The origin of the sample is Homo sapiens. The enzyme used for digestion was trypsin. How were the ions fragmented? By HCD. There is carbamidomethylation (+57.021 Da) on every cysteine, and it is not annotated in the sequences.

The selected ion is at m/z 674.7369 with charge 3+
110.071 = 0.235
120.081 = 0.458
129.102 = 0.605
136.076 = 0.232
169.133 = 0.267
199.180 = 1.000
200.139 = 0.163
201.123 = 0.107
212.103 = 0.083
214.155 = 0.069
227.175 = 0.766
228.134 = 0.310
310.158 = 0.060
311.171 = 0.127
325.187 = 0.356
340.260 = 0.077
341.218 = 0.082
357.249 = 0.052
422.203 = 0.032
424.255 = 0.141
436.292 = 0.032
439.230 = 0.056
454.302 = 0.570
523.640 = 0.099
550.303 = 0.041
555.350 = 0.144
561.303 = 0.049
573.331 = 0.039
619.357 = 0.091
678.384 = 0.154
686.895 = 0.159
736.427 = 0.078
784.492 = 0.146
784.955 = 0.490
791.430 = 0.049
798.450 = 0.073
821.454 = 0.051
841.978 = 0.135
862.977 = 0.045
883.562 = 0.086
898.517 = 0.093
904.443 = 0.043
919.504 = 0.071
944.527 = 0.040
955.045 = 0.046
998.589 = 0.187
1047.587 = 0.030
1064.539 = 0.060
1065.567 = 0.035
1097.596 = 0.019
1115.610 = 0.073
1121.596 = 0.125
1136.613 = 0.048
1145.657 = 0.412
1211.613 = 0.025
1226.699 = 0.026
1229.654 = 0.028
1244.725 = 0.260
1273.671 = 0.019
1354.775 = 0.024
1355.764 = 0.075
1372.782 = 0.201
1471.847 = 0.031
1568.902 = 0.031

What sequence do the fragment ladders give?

From precursor m/z 674.7369 and charge 3+, the neutral mass comes to 2021.189 Da.

y series (read from the C-terminus; start 19.018, water plus a proton):
y? 357.249: +338.231 = a gap, left open
y? 555.350: +198.101 = a gap that may be P + T (this step gives no order)
y? 784.492: +229.142 = a gap that may be K + T (this step gives no order)
y? 883.562: +99.070 = V
y? 998.589: +115.027 = D
y? 1145.657: +147.068 = F
y? 1244.725: +99.068 = V
y? 1372.782: +128.057 = Q
y? 1471.847: +99.065 = V
The last y ion falls 550.35 short of MH+, which corresponds to a gap, left open

b series, N-terminal end first, starting from the mass of a proton (1.007):
b2 227.175: +226.168 = possibly L/I + L/I
b3 340.260: +113.085 = L/I
b4 454.302: +114.042 = N
b? 1568.902: +1114.600 = a gap, left open

From b 454.302, y 1471.847 and the neutral mass: 97.05 = P
From b 1568.902, y 555.350 and the neutral mass: 101.05 = T
From b 1568.902, y 357.249 and the neutral mass: 97.05 = P

From these steps alone: <gap 226.168>LNPVQVFDV<gap 229.142>TP<gap 338.231>. L is written for L/I.

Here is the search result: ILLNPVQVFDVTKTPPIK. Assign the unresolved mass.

226.168 Da is IL, whose residues add up to 226.168.
229.142 Da is TK, whose residues add up to 229.143.
338.231 Da is PIK, whose residues add up to 338.232.
The whole peptide comes to 2021.192 Da, against 2021.189 measured.

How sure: high, 99%
Ions assigned: {"y3": 357.249, "y5": 555.350, "y7": 784.492, "y8": 883.562, "y9": 998.589, "y10": 1145.657, "y10++": 573.331, "y11": 1244.725, "y12": 1372.782, "y12++": 686.895, "y13": 1471.847, "y13++": 736.427, "y15++": 841.978, "y16++": 898.517, "b2": 227.175, "b3": 340.260, "b4": 454.302, "b14": 1568.902, "b14++": 784.955, "y1-H2O": 129.102, "y12-H2O": 1354.775, "y12-NH3": 1355.764, "y12-NH3++": 678.384, "b4-H2O": 436.292, "a2": 199.180, "internal-LN-CO": 200.139, "internal-VT": 201.123, "internal-NP": 212.103, "internal-LN": 228.134, "internal-NPV": 311.171, "internal-LNP": 325.187, "internal-LLN": 341.218, "internal-LNPV": 424.255, "internal-NPVQ": 439.230, "F immonium": 120.081}